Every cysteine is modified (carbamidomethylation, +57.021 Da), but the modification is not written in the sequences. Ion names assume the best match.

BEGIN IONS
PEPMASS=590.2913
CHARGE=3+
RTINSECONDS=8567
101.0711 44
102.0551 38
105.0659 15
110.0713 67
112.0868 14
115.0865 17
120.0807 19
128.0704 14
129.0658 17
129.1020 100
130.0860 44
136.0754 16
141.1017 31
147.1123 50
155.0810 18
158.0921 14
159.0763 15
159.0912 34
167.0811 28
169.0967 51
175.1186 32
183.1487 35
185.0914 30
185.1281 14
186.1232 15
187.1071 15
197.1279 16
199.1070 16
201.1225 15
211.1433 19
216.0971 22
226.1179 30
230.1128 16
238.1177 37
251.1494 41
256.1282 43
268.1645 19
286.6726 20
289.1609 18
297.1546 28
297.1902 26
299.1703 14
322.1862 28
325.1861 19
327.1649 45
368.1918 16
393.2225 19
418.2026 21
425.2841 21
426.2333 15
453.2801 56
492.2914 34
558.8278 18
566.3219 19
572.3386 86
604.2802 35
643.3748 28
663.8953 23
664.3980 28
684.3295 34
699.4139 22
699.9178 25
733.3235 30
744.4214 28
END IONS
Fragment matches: y1 175.1186, y2 289.1609, y3 418.2026, y4 604.2802, y5 733.3235, b2 251.1494, b3 322.1862, b4 393.2225, b5 492.2914, y1-NH3 158.0921, imm(E) 102.0551, imm(H) 110.0713, imm(R-NH3) 112.0868, imm(W) 159.0912
Assignment: LHAAVLTNSEEWENR
Confidence in the match: 99%
Formula: C76H117N23O26
Theoretical neutral mass: 1767.8540 Da
Precursor error: -1.1 ppm
Share of listed intensity explained: 23%
Protein match: Aminopeptidase ZK353.6 in chromosome III, putative (bma-lap-1, A0A0J9XW25)
Residues: 404-418
Stretches of unproven order: L1-H2, L6-E10
Probably mixed in: KGPAVPAKPAQAPLASQTAPSAAVK/4 at m/z 589.84, with y1 147.1123, b2 186.1232, b5 453.2801, y6 572.3386, y7 643.3748, y8 744.4214

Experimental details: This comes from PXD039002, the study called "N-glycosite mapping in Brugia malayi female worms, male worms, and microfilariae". Derived from Brugia malayi. Digestion protease: trypsin. Instrument | Q Exactive.